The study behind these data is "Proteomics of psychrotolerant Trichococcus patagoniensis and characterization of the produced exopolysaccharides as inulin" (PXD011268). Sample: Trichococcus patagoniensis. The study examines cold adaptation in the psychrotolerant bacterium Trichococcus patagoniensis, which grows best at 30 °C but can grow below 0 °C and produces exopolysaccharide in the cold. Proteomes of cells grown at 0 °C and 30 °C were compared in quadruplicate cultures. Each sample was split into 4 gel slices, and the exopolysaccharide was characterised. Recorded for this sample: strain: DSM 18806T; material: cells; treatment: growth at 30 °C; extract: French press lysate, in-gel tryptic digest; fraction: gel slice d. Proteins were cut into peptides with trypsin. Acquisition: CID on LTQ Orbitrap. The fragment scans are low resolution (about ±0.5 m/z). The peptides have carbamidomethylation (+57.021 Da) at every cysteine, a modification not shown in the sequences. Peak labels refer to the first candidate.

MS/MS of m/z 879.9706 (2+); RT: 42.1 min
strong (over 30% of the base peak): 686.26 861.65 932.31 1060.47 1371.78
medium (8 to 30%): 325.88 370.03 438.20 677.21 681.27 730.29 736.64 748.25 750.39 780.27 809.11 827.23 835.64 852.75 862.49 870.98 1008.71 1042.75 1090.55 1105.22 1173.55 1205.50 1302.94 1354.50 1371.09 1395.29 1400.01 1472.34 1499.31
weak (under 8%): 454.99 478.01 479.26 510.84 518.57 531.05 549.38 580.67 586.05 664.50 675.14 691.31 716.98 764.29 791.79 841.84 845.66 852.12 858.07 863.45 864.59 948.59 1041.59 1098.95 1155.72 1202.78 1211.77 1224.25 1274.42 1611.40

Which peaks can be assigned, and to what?
m/z 932.31: y8
m/z 1060.47: y9 +Q
m/z 1173.55: y10 +L
m/z 1274.42: y11 +T
m/z 1371.78: y12 +P
m/z 686.26: y12^2
m/z 736.64: y13^2 +T
m/z 780.27: y14^2 +S
m/z 586.05: b6
m/z 827.23: b8 +LQ
m/z 1354.50: y12-NH3
m/z 677.21: y12-H2O^2
m/z 370.03: b4-H2O
m/z 681.27: b7-H2O
m/z 809.11: b8-H2O
m/z 870.98: precursor-H2O^2

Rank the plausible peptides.
AQSTPTLQPFDVDVLK
Probability: 0.99

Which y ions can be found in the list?
y8, y9, y10, y11, y12, y13 and y14.

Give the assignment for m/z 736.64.
The peak at m/z 736.64 comes from y13^2, that is, the last 13 residues (TPTLQPFDVDVLK), charge 2+.